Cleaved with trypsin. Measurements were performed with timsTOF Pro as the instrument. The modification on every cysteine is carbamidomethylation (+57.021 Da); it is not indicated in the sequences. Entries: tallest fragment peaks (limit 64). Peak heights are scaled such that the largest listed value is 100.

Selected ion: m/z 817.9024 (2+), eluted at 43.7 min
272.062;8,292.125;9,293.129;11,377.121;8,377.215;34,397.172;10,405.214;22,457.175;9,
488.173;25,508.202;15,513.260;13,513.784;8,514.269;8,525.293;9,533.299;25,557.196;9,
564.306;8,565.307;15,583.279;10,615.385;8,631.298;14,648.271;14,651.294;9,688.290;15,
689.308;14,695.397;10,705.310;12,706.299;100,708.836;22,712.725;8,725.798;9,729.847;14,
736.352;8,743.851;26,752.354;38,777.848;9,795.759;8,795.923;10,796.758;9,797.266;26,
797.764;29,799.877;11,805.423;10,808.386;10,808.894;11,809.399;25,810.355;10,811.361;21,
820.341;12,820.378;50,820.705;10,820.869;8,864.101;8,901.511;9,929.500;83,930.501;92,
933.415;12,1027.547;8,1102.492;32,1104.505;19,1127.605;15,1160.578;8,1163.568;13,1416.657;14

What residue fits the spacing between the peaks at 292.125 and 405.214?
The match is leucine or isoleucine (L/I): gap 113.089, residue mass 113.084.

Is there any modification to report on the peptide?
None to report.

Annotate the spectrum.
  508.202 y4
  706.299 y6 +PT
  1102.492 y10
  292.125 b3 +YAG
  405.214 b4 +L
  533.299 b5 +K
  929.500 b9
  513.784 b10++ +P
  1127.605 b11 +T
  564.306 b11++
  1416.657 b13 +CE
  708.836 b13++
  752.354 b14++ +S
  688.290 y6-H2O
  743.851 b14-NH3++
  377.215 a4
  901.511 a9
  808.894 precursor-H2O++
  809.399 precursor-NH3++
  488.173 PTCE internal
  930.501 b9 13C

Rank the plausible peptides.
YAGLKPGELPTCESL (0.99)

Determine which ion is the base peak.
It is y6 at m/z 706.299: the last 6 residues (PTCESL), charge 1+.

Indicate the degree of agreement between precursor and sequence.
That is an error of -7.3 ppm, since the calculated m/z is 817.9084.

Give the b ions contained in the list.
b3, b4, b5, b9, b10, b11, b13 and b14.

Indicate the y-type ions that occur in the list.
y4, y6 and y10.